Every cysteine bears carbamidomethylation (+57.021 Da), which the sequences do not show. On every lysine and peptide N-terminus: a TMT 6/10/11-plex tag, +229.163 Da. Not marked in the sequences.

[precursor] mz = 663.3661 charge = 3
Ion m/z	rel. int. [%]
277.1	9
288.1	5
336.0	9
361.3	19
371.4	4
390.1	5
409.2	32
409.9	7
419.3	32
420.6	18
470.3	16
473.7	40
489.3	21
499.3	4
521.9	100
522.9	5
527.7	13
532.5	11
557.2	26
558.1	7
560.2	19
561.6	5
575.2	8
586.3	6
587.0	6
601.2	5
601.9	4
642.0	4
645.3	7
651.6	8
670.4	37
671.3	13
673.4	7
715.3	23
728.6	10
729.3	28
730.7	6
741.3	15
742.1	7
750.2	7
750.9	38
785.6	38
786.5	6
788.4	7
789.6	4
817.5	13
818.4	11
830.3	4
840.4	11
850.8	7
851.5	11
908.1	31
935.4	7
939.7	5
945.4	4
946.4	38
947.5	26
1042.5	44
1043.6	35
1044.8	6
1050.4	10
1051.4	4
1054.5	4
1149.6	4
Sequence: AAGQLFEPDGQLLMLR (99%)
Elemental formula: C86[13C]4H147N22[15N]O25S | Monoisotopic mass: 1987.0764 Da | Error: +0.0 ppm | Matched intensity: 53% | Backbone bonds with an ion: 9 of 15 | Protein's organism: Paratrimastix pyriformis | Neutral mass: 1987.076 Da | Order taken from the database: A1-Q4, D9-Q11, L15-R16
Fragment ions: 288.1 y2; 419.3 y3; 532.5 y4; 645.3 y5; 945.4 y8; 473.7 y8²⁺; 1042.5 y9; 521.9 y9²⁺; 586.3 y10²⁺; 557.2 b4; 670.4 b5; 336.0 b5²⁺; 817.5 b6; 409.2 b6²⁺; 946.4 b7; 729.3 b12²⁺; 785.6 b13²⁺; 558.1 b4+i; 671.3 b5+i; 947.5 b7+i

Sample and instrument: Species sampled: Paratrimastix pyriformis. The protease used was trypsin. Spectra were recorded on Orbitrap Fusion using CID fragmentation. Expect fragment mass errors of up to 0.5 m/z.